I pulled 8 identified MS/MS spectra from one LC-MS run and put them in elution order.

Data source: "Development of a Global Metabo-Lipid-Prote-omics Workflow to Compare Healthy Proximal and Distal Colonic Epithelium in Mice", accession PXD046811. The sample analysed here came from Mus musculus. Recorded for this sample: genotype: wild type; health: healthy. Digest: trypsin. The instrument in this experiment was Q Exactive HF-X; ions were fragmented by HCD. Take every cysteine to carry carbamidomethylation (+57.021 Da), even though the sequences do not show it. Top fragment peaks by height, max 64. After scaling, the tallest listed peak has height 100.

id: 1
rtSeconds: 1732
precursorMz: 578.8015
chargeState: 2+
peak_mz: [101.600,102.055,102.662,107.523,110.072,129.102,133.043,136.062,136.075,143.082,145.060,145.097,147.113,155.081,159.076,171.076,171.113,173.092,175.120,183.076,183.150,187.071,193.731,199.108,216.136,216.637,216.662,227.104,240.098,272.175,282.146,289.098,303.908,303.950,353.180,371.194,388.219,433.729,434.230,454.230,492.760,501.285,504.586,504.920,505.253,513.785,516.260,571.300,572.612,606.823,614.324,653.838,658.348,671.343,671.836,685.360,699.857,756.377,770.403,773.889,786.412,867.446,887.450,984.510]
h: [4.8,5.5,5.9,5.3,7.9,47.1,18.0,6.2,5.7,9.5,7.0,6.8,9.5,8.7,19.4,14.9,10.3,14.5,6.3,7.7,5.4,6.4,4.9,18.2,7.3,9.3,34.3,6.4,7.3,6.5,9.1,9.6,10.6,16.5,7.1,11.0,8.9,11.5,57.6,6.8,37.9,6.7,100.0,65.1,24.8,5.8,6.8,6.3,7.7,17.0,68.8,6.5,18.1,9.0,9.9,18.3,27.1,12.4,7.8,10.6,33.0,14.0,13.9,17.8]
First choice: ATPTTAPGTSPR (confidence 99%)
Cleavages seen: 7 of 11
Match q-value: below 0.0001
Order not fixed by the main ion series: A1-T2, P7-S10
Marked peaks: 614.32: y6 | 492.76: y10(2+) | 786.41: y8 | 685.36: y7 | 984.51: y10 | 173.09: b2 | 887.45: y9 | 371.19: b4 | 155.08: b2-H2O | 353.18: b4-H2O | 145.10: a2 | 454.23: b5-H2O | 272.18: y2 | 175.12: y1

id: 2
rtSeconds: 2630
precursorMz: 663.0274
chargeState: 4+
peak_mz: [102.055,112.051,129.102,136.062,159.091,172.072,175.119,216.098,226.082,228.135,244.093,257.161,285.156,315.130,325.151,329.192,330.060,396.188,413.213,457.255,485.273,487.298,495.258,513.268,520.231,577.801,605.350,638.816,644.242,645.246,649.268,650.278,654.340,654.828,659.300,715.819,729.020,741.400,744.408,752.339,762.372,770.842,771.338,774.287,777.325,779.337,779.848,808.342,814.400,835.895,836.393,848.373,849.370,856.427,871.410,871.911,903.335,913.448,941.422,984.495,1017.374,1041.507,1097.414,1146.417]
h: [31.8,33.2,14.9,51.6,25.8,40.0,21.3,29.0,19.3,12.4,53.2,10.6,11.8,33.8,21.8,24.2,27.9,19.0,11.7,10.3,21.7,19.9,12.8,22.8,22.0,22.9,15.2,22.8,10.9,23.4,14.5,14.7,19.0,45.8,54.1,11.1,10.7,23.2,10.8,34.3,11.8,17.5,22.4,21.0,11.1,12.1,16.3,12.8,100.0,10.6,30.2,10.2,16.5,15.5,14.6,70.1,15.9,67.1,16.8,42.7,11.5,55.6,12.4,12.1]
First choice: REDEDEENEWGEEEEEQPSKR (confidence 90%)
Cleavages seen: 8 of 20
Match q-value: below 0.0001
Order not fixed by the main ion series: R1-D5, G11-Q17, P18-K20
Marked peaks: 659.30: y11(2+) | 752.34: y12(2+) | 102.06: immonium E | 159.09: immonium W | 645.25: b5 | 175.12: y1 | 774.29: b6 | 487.30: y4 | 903.34: b7 | 808.34: y13-NH3(2+) | 1146.42: b9 | 1017.37: b8
Probable second peptide in the scan: NEAIQAAHDSVAQEGQCR (3+, m/z 661.97): 244.09: b2 | 315.13: b3 | 520.23: y4 | 649.27: y5 | 848.37: y7

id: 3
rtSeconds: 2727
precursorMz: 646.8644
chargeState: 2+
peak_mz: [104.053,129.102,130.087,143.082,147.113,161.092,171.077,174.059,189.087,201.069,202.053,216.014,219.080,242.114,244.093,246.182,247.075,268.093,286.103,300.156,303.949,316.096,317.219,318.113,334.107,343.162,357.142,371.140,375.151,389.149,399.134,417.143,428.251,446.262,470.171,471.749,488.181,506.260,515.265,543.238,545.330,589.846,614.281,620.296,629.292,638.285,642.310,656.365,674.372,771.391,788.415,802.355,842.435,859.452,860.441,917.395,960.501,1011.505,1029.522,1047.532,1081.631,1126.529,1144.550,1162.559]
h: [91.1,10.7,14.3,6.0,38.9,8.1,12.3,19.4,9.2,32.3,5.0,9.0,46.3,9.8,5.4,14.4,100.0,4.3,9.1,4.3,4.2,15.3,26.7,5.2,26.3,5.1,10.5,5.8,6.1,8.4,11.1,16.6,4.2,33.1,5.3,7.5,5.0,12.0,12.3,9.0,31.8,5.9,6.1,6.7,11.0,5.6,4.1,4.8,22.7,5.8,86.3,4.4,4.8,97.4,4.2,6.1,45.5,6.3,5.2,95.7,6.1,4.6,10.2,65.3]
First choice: [Gln->pyro-Glu]-QSSKVKFTSAVK (confidence 90%)
Cleavages seen: 4 of 11
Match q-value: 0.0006
Order not fixed by the main ion series: Q1-S3, K4-S9
Marked peaks: 147.11: y1 | 317.22: y3 | 246.18: y2 | 130.09: y1-NH3 | 171.08: a2 | 129.10: y1-H2O | 286.10: b3 | 268.09: b3-H2O
Probable second peptide in the scan: MDSTANEVEAVK (2+, m/z 647.30): 247.08: b2 | 334.11: b3 | 446.26: y4 | 545.33: y5 | 674.37: y6 | 788.42: y7 | 859.45: y8 | 960.50: y9 | 1047.53: y10 | 1162.56: y11

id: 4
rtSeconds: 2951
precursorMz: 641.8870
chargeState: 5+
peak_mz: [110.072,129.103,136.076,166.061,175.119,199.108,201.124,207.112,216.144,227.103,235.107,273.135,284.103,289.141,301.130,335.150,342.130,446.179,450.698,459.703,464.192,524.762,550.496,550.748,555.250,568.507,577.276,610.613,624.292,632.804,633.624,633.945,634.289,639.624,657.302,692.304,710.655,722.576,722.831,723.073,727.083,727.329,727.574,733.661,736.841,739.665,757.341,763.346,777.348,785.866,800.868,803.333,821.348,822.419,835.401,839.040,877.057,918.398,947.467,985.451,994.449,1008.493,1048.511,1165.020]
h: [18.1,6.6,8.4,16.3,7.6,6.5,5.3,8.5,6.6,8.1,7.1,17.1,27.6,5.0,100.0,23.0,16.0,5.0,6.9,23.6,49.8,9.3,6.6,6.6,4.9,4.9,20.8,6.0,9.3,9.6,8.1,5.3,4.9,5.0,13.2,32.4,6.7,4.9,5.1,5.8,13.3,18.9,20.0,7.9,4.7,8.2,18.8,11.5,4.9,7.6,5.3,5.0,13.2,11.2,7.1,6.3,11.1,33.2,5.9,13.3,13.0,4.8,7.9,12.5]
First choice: YHPTKENGGDRETFTHVCSAPEDIECR (confidence 90%)
Cleavages seen: 11 of 26
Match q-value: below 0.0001
Order not fixed by the main ion series: Y1-H2, P3-H16, V17-C18
Marked peaks: 301.13: b2 | 464.19: y3 | 918.40: y7 | 692.30: y5 | 459.70: y7(2+) | 335.15: y2 | 577.28: y4 | 110.07: immonium H | 273.14: a2 | 342.13: int. PED | 821.35: y6 | 763.35: b20(3+) | 877.06: b23(3+) | 624.29: b16(3+) | 136.08: immonium Y | 739.67: b19(3+) | 227.10: int. PE | 175.12: y1 | 450.70: y7-H2O(2+) | 710.66: b18(3+) | 199.11: int. PT | 289.14: y4(2+) | 803.33: y6-H2O | 446.18: y3-H2O

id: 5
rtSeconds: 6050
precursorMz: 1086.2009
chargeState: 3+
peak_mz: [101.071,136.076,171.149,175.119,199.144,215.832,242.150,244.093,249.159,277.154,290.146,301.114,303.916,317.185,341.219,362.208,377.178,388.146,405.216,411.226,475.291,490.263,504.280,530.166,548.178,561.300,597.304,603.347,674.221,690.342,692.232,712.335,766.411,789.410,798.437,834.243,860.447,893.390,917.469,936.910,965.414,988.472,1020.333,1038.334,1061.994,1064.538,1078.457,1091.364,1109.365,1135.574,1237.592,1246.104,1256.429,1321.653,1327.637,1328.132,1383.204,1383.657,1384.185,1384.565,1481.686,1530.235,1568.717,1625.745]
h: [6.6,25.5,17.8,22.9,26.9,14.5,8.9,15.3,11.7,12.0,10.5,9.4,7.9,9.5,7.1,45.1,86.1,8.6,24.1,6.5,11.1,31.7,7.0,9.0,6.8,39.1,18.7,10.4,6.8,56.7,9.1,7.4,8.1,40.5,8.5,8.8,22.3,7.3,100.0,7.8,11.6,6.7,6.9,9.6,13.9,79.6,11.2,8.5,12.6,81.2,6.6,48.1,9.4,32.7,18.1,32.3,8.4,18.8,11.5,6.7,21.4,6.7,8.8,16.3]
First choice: VVYLQYPSLAPHHQCSQLFLYDWYTK (confidence 90%)
Cleavages seen: 10 of 25
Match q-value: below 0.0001
Order not fixed by the main ion series: P7-A10, P11-F19, L20-Y21, Y24-K26
Marked peaks: 1246.10: y20(2+) | 362.21: b3 | 1321.65: b22-H2O(2+) | 1328.13: y21(2+)+i | 199.14: b2 | 136.08: immonium Y | 405.22: int. YLQ | 597.30: y4 | 1327.64: y21(2+) | 171.15: a2 | 1061.99: y16(2+) | 475.29: b4 | 290.15: y4-H2O(2+) | 603.35: b5 | 766.41: b6 | 712.34: y5 | 504.28: int. VYLQ | 988.47: y7 | 1237.59: y20-NH3(2+) | 101.07: immonium Q | 411.23: y3
Probable second peptide in the scan: DQGSCGSCWAFGAVEAISDR (2+, m/z 1086.96): 175.12: y1 | 244.09: b2 | 301.11: b3 | 377.18: y3 | 388.15: b4 | 490.26: y4 | 548.18: b5 | 561.30: y5 | 690.34: y6 | 692.23: b7 | 789.41: y7 | 860.45: y8 | 917.47: y9 | 1038.33: b9 | 1064.54: y10 | 1135.57: y11 | 1481.69: y13 | 1568.72: y14 | 1625.75: y15

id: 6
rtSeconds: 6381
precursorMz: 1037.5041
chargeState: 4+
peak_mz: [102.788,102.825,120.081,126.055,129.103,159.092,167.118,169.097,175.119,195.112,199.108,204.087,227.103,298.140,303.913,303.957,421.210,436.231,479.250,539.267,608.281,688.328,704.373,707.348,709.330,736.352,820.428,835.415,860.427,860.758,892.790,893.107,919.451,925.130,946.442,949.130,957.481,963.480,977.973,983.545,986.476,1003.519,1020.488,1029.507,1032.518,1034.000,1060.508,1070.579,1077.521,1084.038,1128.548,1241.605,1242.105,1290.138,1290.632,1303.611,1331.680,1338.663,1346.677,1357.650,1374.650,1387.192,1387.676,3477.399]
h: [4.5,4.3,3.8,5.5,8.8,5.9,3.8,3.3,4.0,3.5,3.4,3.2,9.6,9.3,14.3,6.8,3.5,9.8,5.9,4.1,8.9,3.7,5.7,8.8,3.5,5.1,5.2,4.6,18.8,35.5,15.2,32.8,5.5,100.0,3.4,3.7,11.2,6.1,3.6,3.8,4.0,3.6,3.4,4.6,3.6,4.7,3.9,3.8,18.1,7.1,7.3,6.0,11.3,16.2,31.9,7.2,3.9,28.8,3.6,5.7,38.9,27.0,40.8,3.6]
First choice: KFIEWMQNPEAPPPPEPTWEEQQTSVLHLVGDNFR (confidence 99%)
Cleavages seen: 18 of 34
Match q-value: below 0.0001
Order not fixed by the main ion series: K1-W5, P9-E10, P15-E16, P17-T18, W19-V26, G31-D32, N33-F34
Marked peaks: 925.13: y24(3+) | 1374.65: b11 | 860.76: y22(3+)+i | 1290.63: y22(2+)+i | 1338.66: y23(2+) | 1387.19: y24(2+) | 860.43: y22(3+) | 1077.52: b8 | 1290.14: y22(2+) | 892.79: y23(3+) | 1242.11: y21(2+)+i | 957.48: y8 | 436.23: y3 | 227.10: int. PE | 298.14: int. PEA | 608.28: y5 | 707.35: y6 | 1128.55: y19(2+) | 1303.61: b10 | 963.48: b7 | 1241.61: y21(2+) | 159.09: immonium W | 479.25: y8(2+) | 1357.65: b11-NH3 | 704.37: b5 | 820.43: y7 | 736.35: b12(2+) | 835.42: b6 | 1029.51: y17(2+) | 539.27: b8(2+) | 986.48: b17-NH3(2+) | 175.12: y1 | 1060.51: b8-NH3 | 120.08: immonium F | 1070.58: y9 | 167.12: int. PP-CO | 195.11: int. PP | 421.21: int. PPPE | 946.44: b16(2+) | 199.11: int. PT | 1020.49: y17-H2O(2+) | 169.10: int. AP

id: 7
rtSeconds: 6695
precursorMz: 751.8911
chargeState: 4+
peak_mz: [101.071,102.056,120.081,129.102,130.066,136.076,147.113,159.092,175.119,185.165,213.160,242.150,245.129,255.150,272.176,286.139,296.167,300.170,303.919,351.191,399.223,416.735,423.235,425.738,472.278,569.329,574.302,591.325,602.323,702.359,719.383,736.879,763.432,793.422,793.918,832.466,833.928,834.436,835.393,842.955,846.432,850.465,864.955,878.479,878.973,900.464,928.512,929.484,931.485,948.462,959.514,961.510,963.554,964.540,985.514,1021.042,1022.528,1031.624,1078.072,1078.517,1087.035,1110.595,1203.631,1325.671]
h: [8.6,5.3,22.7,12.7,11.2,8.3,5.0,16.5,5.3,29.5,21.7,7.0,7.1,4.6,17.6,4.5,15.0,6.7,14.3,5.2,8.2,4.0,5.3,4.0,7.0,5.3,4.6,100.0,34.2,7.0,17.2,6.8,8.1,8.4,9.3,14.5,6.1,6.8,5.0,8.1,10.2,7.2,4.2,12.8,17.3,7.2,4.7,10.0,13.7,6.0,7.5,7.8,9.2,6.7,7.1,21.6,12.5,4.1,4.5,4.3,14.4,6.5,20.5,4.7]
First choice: KSLYSAISLFNNPMKYWEIQPATFR (confidence 90%)
Cleavages seen: 11 of 24
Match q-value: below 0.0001
Order not fixed by the main ion series: K1-I7, F10-N12, P13-Y16, P21-A22, T23-F24
Marked peaks: 591.33: y5 | 120.08: immonium F | 719.38: y6 | 159.09: immonium W | 296.17: y5(2+) | 832.47: y7 | 1087.04: b18(2+) | 1022.53: b17(2+) | 929.48: b16(2+) | 963.55: b9 | 101.07: immonium Q | 136.08: immonium Y | 763.43: b7 | 961.51: y8 | 850.47: b8 | 242.15: int. IQ | 702.36: y6-NH3 | 833.93: y13(2+) | 102.06: immonium E | 423.24: y3 | 175.12: y1 | 351.19: y6-H2O(2+) | 574.30: y9(2+) | 1078.52: b18-NH3(2+) | 425.74: b8(2+) | 416.74: y7(2+)
Probable second peptide in the scan: VLADVAVIFSGLHPTNFPVEK (3+, m/z 751.75): 147.11: y1 | 213.16: b2 | 399.22: b4 | 472.28: y4 | 569.33: b6 | 834.44: y7 | 931.49: y8

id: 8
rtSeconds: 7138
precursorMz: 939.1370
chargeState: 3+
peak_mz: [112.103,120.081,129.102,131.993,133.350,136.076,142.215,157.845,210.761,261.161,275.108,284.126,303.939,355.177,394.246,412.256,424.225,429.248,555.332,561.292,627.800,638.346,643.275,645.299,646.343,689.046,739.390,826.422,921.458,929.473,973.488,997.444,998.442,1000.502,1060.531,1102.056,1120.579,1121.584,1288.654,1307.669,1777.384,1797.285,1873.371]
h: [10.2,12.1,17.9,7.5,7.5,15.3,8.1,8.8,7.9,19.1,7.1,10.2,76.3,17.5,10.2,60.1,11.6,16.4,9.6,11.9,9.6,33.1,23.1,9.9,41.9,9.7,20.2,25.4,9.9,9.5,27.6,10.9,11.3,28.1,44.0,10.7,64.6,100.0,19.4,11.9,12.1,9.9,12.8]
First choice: KCMLLPWAPADMLDLSFSTPEPPAK (confidence 90%)
Cleavages seen: 10 of 24
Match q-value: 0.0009
Order not fixed by the main ion series: K1-L5, P6-W7, P9-L13, D14-L15, P20-E21, P22-K25
Marked peaks: 412.26: y4 | 1060.53: y10 | 646.34: b5 | 638.35: y6 | 1000.50: b8 | 973.49: y9 | 826.42: y8 | 643.28: int. PADMLD | 739.39: y7 | 1288.65: y12 | 129.10: y1-H2O | 355.18: int. PWA | 120.08: immonium F | 394.25: y4-H2O | 929.47: b7